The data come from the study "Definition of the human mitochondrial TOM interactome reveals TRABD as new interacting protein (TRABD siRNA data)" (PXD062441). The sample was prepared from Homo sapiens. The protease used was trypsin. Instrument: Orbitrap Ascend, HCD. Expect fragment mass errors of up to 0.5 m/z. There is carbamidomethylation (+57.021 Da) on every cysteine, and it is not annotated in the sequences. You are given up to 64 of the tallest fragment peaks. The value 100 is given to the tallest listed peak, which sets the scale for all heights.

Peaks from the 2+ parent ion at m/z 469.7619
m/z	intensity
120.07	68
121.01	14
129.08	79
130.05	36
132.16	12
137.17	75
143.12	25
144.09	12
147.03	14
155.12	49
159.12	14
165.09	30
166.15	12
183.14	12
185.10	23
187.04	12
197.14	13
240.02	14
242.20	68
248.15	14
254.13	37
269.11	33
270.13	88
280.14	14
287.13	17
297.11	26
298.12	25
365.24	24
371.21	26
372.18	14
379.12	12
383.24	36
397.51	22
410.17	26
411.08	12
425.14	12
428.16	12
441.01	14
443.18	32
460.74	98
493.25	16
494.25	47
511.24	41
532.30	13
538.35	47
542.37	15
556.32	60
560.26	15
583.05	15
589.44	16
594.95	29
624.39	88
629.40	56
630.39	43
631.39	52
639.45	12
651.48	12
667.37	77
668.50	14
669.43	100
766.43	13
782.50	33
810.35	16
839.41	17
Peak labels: 137.17 [y1-H2O] | 155.12 [y1] | 159.12 [imm. W] | 254.13 [y2] | 287.13 [a2] | 297.11 [b2-H2O] | 365.24 [y3-H2O] | 383.24 [y3] | 410.17 [b3-H2O] | 428.16 [b3] | 460.74 [parent-H2O++] | 493.25 [y4-H2O] | 511.24 [y4] | 556.32 [b4] | 624.39 [y5] | 766.43 [b6-H2O] | 810.35 [y6]
Peptide call: QWLQEVK[Label:13C(6)15N(2)]
Estimated confidence: confident
Modifications: a heavy SILAC label on K7
Chemical formula: C37[13C]6H67N9[15N]2O12
Calculated monoisotopic mass: 937.5113 Da
Error: -2.1 ppm
Explained intensity: 32%
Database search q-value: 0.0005
Protein match: Aspartate aminotransferase, mitochondrial (GOT2, P00505)
Organism: Homo sapiens
Neutral mass: 937.509 Da